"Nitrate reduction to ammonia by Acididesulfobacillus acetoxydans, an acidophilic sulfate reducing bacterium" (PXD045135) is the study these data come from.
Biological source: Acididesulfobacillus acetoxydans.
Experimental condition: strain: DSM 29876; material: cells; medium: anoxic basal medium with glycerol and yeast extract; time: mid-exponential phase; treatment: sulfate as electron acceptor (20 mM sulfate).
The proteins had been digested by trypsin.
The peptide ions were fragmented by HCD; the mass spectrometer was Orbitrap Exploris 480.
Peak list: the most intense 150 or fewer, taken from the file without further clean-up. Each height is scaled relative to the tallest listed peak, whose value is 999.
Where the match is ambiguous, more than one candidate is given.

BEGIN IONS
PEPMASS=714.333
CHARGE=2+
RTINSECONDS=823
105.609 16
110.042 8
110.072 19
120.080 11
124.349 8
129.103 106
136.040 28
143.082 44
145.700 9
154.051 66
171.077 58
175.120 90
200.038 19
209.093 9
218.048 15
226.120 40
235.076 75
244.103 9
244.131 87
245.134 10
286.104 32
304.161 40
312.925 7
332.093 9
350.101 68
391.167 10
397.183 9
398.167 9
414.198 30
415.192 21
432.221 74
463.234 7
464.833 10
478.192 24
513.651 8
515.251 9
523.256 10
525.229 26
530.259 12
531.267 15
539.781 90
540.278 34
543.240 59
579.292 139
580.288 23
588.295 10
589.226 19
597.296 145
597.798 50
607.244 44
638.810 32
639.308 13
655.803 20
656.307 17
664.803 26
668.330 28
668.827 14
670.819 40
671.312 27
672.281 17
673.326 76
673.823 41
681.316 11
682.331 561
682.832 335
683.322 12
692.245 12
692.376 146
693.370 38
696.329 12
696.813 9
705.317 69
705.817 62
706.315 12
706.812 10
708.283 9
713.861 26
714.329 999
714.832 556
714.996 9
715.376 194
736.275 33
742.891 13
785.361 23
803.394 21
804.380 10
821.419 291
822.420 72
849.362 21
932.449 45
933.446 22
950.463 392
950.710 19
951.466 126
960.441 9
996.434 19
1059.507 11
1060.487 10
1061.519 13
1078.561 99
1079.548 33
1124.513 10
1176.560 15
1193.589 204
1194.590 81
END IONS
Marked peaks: 175.12 is y1 +R | 304.16 is y2 +E | 432.22 is y3 +Q | 579.29 is y4 +F | 692.38 is y5 +L | 821.42 is y6 +E | 950.46 is y7 +E | 1078.56 is y8 +K | 539.78 is y8^2 | 1193.59 is y9 +D | 597.30 is y9^2 | 670.82 is y10^2 +M[+15.9949] | 235.08 is b2 +SM[+15.9949] | 350.10 is b3 +D | 478.19 is b4 +K | 607.24 is b5 +E | 736.28 is b6 +E | 849.36 is b7 +L | 996.43 is b8 +F | 1124.51 is b9 +Q | 415.19 is y3-NH3 | 803.39 is y6-H2O | 804.38 is y6-NH3 | 932.45 is y7-H2O | 1061.52 is y8-NH3 | 531.27 is y8-NH3^2 | 1176.56 is y9-NH3 | 588.30 is y9-H2O^2 | 171.08 is b2-CH4SO | 286.10 is b3-CH4SO | 332.09 is b3-H2O | 414.20 is b4-CH4SO | 543.24 is b5-CH4SO | 589.23 is b5-H2O | 682.33 is parent-CH4SO^2 | 705.32 is parent-H2O^2 | 714.33 is parent^2 | 244.13 is int. DK | 391.17 is int. M[+15.9949]DK | 120.08 is imm(F) | 245.13 is int. DK iso1 | 540.28 is y8^2 iso1 | 597.80 is y9^2 iso1 | 682.83 is parent-CH4SO^2 iso1 | 705.82 is parent-H2O^2 iso1 | 706.32 is parent-H2O^2 iso2 | 706.81 is parent-H2O^2 iso3 | 714.83 is parent^2 iso1 | 822.42 is y6 iso1 | 933.45 is y7-H2O iso1 | 951.47 is y7 iso1 | 1194.59 is y9 iso1
Best hit: SM[+15.9949]DKEELFQER, 0.99
Formula: C59H94N16O23S
Monoisotopic mass: 1426.6398 Da
Explained intensity: 81%
Bonds covered: 10 of 10
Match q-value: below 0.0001
Protein match: Uroporphyrinogen decarboxylase (DEACI_1430, A0A8S0XW31)
Residues: 2-12
Taxon: Acididesulfobacillus acetoxydans
Observed mass: 1426.651 Da
Residues the ladder does not order: none